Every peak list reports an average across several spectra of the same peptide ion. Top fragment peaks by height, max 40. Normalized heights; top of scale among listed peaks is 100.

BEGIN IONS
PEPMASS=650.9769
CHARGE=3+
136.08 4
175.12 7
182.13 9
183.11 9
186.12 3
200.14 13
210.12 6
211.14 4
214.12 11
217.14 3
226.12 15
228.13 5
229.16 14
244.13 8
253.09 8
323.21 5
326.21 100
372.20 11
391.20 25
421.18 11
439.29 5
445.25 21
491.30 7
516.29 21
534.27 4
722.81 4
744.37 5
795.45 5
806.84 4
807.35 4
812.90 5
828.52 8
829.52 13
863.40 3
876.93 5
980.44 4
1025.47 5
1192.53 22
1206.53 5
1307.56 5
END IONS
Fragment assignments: y1 = 175.12 | y6 = 795.45
Sequence: E(-18.01)AGADVMRQDTNM(+15.99)LFVR
Certainty: 50%
Other possibilities: E(-18.01)AGADVM(+15.99)RQDTNMLFVR (10%)
The fragments leave the site open.

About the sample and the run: The sample material stems from Escherichia coli. Note that fragmentation was by HCD.